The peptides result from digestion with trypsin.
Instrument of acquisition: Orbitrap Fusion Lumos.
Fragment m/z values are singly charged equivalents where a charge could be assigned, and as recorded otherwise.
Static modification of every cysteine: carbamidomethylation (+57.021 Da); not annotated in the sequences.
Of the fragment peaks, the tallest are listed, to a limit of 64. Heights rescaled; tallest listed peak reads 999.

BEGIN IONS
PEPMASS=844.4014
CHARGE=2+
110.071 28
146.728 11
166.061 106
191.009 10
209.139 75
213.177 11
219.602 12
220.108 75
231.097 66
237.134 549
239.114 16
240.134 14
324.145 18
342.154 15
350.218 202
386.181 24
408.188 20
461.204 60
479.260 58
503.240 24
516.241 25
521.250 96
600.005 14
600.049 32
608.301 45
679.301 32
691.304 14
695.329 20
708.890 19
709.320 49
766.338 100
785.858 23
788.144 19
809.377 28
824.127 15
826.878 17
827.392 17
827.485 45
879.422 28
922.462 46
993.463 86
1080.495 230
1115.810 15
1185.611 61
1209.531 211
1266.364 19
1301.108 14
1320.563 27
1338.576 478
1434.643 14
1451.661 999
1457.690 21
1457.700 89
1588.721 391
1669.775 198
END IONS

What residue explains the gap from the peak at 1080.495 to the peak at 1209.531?
Subtraction gives 129.036, which matches the residue mass of glutamate (E) (129.043).

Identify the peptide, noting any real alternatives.
VHLEESNLSYREPD
Confidence in the match: 99%
Other candidates: none

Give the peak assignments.
* 231.097 = y2
* 516.241 = y4
* 679.301 = y5
* 766.338 = y6
* 879.422 = y7
* 993.463 = y8
* 1080.495 = y9
* 1209.531 = y10
* 1338.576 = y11
* 1451.661 = y12
* 1588.721 = y13
* 237.134 = b2
* 350.218 = b3
* 479.260 = b4
* 608.301 = b5
* 695.329 = b6
* 809.377 = b7
* 922.462 = b8
* 1457.700 = b12
* 1320.563 = y11-H2O
* 1434.643 = y12-NH3
* 785.858 = y13-H2O++
* 209.139 = a2
* 110.071 = imm. H

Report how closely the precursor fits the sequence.
Since the calculated m/z is 844.3997, the error works out to +2.0 ppm.

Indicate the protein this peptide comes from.
Lymphocyte-specific protein 1 (Lsp1, P19973), residues 131 to 144.

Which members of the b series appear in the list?
b2, b3, b4, b5, b6, b7, b8 and b12.

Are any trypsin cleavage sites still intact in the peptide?
1: after R11.